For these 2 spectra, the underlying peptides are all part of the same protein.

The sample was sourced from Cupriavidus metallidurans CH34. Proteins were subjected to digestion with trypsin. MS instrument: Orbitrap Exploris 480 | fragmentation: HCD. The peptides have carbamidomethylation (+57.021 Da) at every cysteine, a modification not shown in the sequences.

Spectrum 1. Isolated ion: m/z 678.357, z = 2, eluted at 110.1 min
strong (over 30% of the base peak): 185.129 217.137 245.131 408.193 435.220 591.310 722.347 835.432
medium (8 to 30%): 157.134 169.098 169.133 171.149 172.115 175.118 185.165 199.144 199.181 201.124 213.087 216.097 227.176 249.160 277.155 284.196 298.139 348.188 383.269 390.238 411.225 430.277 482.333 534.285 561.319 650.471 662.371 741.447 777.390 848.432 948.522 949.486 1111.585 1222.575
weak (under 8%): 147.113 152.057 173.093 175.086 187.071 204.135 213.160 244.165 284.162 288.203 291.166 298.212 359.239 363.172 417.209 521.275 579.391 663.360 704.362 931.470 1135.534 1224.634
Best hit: MIYILMGVSGSGK, 0.99
Annotation: 217.137 = a2; 245.131 = b2; 835.432 = y9; 591.310 = y7; 722.347 = y8; 435.220 = y5; 408.193 = b3; 249.160 = internal IY-CO; 277.155 = internal IY; 1111.585 = y11; 348.188 = y4; 948.522 = y10; 390.238 = internal IYI; 227.176 = internal IL; 199.181 = internal IL-CO; 534.285 = y6; 147.113 = y1; 204.135 = y2; 417.209 = y5-H2O; 291.166 = y3; 521.275 = b4

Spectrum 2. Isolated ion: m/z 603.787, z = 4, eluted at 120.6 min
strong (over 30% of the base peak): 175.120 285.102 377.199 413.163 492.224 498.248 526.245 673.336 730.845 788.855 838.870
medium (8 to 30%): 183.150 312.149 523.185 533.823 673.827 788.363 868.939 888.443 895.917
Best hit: M(+15.99)HAGIPLTDDDRWPWLDAMR, 0.99
Annotation: 526.245 = b5; 498.248 = a5; 377.199 = y3; 838.870 = y13++; 673.336 = y10++; 175.120 = y1; 285.102 = b2; 492.224 = y4; 413.163 = b4; 730.845 = y11++; 788.363 = y12++; 895.917 = b15-NH3++; 888.443 = y7; 312.149 = b6++

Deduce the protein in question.
Gluconokinase (gntK, Q1LPJ4).

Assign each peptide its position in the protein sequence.
MIYILMGVSGSGK (1-13), MHAGIPLTDDDRWPWLDAMR (43-62).

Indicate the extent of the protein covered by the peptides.
Of 171 residues, they cover 33 (19%).